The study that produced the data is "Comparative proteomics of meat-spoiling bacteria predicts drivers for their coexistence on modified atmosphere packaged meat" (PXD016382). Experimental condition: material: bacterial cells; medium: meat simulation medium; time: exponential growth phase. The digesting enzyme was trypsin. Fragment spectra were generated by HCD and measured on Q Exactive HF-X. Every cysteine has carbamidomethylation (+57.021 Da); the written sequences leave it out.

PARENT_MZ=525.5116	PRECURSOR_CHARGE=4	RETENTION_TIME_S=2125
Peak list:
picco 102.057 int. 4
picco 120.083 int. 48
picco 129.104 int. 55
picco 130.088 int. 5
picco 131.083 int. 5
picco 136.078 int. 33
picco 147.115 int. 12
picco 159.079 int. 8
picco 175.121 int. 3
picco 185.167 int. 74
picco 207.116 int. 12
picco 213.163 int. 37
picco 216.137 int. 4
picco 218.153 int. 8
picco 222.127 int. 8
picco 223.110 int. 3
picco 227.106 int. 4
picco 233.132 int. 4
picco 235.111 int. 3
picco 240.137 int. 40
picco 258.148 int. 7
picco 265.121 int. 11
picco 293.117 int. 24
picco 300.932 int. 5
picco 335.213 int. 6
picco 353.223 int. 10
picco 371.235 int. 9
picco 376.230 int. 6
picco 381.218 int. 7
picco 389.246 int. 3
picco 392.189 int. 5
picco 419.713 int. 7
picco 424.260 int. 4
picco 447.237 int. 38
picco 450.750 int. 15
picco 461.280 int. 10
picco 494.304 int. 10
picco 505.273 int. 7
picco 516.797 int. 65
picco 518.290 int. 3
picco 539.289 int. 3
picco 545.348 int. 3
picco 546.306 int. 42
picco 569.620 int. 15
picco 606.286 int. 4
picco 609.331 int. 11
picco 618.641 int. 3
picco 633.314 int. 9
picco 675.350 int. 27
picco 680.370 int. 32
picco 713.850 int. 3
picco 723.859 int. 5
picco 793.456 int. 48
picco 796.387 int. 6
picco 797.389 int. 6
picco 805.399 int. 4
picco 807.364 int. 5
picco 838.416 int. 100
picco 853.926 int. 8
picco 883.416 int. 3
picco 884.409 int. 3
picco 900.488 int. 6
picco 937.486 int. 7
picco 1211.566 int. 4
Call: TGSFPYTDKSDPEEIKER
Probability correct: 0.90
Theoretical neutral mass: 2097.9855 Da | Precursor error: +15.1 ppm | Matched intensity: 17% | Bond coverage: 8 of 17 | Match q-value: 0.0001 | Order not fixed by the main ion series: T1-G2, T7-D11, P12-E14, I15-E17
Peak identities:
- 102.057: imm(E)
- 120.083: imm(F)
- 131.083: a2
- 136.078: imm(Y)
- 159.079: b2
- 175.121: y1
- 450.750: y7^2+
- 545.348: y4
- 569.620: y14^3+
- 618.641: y15^3+
- 723.859: y12^2+
- 796.387: y13-H2O^2+
- 805.399: y13^2+
- 853.926: y14^2+
- 900.488: y7
Apparently also in the isolation window: EKLADLYAK/2 at m/z 525.80, with y1 147.115, y2 218.153, b2 258.148, b3 371.235, y3 381.218, y4 494.304, y5 609.331, y6 680.370, y7 793.456